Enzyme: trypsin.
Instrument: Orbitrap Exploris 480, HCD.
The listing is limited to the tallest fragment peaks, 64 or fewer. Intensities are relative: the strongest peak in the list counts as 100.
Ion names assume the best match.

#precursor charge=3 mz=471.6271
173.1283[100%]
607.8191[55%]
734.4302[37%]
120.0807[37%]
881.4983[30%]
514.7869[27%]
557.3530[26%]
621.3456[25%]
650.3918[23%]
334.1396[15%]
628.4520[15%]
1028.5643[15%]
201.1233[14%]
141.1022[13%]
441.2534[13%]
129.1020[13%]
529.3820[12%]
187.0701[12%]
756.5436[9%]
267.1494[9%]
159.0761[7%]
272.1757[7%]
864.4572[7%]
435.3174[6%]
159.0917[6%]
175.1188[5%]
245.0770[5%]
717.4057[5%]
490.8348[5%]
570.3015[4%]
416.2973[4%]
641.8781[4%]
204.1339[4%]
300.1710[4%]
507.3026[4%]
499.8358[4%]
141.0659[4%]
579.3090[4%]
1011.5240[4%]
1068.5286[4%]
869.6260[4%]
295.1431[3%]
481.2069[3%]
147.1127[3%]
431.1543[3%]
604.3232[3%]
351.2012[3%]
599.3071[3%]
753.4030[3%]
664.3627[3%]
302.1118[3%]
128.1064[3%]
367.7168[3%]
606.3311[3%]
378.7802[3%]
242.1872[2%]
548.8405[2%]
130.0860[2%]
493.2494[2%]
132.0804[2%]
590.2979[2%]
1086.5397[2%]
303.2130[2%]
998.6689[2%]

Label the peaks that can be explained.
175.1188 is y1 | 303.2130 is y2 | 416.2973 is y3 | 529.3820 is y4 | 628.4520 is y5 | 756.5436 is y6 | 378.7802 is y6^2 | 869.6260 is y7 | 435.3174 is y7^2 | 998.6689 is y8 | 499.8358 is y8^2 | 557.3530 is y9^2 | 650.3918 is y10^2 | 300.1710 is b2 | 490.8348 is y8-H2O^2 | 548.8405 is y9-NH3^2 | 641.8781 is y10-NH3^2 | 272.1757 is a2 | 431.1543 is internal WDE | 159.0917 is imm(W)

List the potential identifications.
- LWDELKVLLKR (99%)
Likely co-fragmented peptide: SLGEFFLNRFGK/3 at m/z 472.26, with 147.1127 is y1 | 201.1233 is b2 | 204.1339 is y2 | 351.2012 is y3 | 507.3026 is y4 | 621.3456 is y5 | 734.4302 is y6 | 881.4983 is y7 | 1028.5643 is y8